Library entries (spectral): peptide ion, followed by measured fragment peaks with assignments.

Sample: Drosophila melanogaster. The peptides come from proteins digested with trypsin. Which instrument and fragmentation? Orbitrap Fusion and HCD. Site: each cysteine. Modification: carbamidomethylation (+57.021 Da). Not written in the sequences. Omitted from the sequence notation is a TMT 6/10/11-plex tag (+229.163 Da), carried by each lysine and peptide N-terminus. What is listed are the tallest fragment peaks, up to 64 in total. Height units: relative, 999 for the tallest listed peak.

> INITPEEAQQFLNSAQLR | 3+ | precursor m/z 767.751
120.081 238 Imm-F
136.076 95
146.092 48
155.081 40
158.092 71 y1-NH3+
175.119 325 y1+
183.076 93
186.087 42
199.107 160 int. TP
200.103 128 int. AQ
202.082 60 int. NS
227.102 363 int. PE
227.964 73
228.134 54 int. NI
230.169 123 cleaved tag
233.164 38
239.113 58
240.097 100
248.139 60
257.124 64 int. QQ
258.144 174
271.176 50 y2-NH3+
286.139 94
288.202 64 y2+
311.135 76
315.259 63 a1+
327.213 46
336.217 58
343.253 126 b1+
356.144 391 int. PEE
416.261 56 y3+
427.181 66 int. PEEA
449.203 37
457.297 398 b2+
487.298 97 y4+
542.386 197 a3+
570.381 473 b3+
574.330 163 y5+
627.402 118
627.440 60
628.340 112
643.433 86 a4+
653.419 136 b4-H2O+
671.347 79 y6-NH3+
671.428 999 b4+
688.372 333 y6+
745.392 39
747.365 42
784.431 50 y7-NH3+
801.456 324 y7+
806.423 70
869.528 41 a6+
897.523 197 b6+
919.512 41
948.524 362 y8+
998.570 45 a7+
1026.567 233 b7+
1059.556 81 y9-NH3+
1076.582 184 y9+
1097.603 136 b8+
1187.622 40 y10-NH3+
1204.638 67 y10+
1225.660 50 b9+
1276.682 37
Est. probability: 99%